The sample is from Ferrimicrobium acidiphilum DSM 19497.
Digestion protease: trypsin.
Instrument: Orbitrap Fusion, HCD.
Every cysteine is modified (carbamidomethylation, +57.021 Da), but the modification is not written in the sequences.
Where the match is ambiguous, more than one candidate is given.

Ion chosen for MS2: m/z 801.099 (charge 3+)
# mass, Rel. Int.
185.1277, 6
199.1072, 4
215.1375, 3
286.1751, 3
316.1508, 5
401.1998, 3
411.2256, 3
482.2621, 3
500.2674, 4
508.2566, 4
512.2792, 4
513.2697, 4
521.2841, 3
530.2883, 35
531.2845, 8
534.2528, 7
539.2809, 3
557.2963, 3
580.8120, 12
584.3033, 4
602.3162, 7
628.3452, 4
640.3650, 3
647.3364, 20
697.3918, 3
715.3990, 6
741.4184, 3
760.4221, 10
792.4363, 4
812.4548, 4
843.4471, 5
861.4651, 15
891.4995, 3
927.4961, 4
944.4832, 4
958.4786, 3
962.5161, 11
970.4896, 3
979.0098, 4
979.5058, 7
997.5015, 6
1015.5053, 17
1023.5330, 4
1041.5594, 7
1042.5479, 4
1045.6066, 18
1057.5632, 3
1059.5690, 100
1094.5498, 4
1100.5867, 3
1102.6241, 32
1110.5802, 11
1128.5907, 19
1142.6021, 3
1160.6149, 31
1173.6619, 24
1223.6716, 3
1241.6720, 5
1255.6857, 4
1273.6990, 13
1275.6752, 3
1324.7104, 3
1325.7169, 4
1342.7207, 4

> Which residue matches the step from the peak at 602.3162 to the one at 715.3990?
The gap amounts to 113.0828; the matching residue is leucine or isoleucine (L/I) at residue mass 113.0841.

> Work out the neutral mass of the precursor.
2400.275 Da, i.e. (m/z − 1.00728) × 3.

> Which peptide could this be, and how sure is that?
LATSSAALQDGLLTPTTIINDTGK (confidence 99%)

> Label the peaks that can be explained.
1059.5690: y10
530.2883: y10^2
1160.6149: y11
647.3364: y6
1128.5907: b12
1015.5053: b11
861.4651: y8
1273.6990: y12
580.8120: y11^2
962.5161: y9
1110.5802: b12-H2O
760.4221: y7
534.2528: y5
602.3162: b7
1041.5594: y10-H2O
185.1277: b2
715.3990: b8
997.5015: b11-H2O
1241.6720: b13
199.1072: TP internal
1255.6857: y12-H2O
1342.7207: b14
1042.5479: y10-NH3
927.4961: y18-NH3^2
584.3033: b7-H2O
628.3452: y12-H2O^2
513.2697: b6-H2O
1325.7169: b14-H2O 13C
1324.7104: b14-H2O
1142.6021: y11-H2O
697.3918: b8-H2O
1223.6716: b13-H2O
286.1751: b3
521.2841: y10-H2O^2
640.3650: PTTIIN internal
958.4786: b10
215.1375: LT internal
Probable co-eluting peptide: VDTIAGPGNLYVALAK (2+), giving b3 316.1508, b6 557.2963, y10 1045.6066, y11 1102.6241, y12 1173.6619